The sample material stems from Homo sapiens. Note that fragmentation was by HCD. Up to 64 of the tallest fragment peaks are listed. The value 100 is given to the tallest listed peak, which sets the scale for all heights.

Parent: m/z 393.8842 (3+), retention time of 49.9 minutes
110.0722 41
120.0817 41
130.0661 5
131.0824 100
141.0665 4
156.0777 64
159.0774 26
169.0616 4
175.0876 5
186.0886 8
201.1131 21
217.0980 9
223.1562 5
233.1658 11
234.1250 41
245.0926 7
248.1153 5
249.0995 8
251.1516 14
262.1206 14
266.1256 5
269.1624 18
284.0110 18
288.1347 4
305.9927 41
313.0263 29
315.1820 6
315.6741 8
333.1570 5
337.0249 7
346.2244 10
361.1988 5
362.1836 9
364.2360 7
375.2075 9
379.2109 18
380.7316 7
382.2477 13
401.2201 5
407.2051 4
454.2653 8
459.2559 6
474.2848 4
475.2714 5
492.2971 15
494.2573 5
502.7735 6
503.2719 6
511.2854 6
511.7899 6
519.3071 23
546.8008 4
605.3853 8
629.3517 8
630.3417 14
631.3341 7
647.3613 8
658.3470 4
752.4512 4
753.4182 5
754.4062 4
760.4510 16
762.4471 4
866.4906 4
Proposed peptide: SANFLQHLLH [almost certain, 99%]
Precursor error: +9.4 ppm | Explained intensity: 66% | Bond coverage: 9 of 9 | Neutral mass: 1178.631 Da
Peak labels: H immonium = 110.07, F immonium = 120.08, a2 = 131.08, b2-H2O = 141.07, y1 = 156.08, b2 = 159.08, int AN = 186.09, int NF-CO = 234.13, y2-H2O = 251.15, int NF = 262.12, int QH = 266.13, y2 = 269.16, y5-NH3++ = 315.67, int ANF = 333.16, y3-H2O = 364.24, int NFL = 375.21, int LQH = 379.21, y6++ = 380.73, y3 = 382.25, y7++ = 454.27, int LQHL = 492.30, y8-NH3++ = 502.77, y8-NH3++ isotope = 503.27, y8++ = 511.29, y8++ isotope = 511.79, y4 = 519.31, y9++ = 546.80, y5-NH3 = 630.34, y5 = 647.36, y6 = 760.45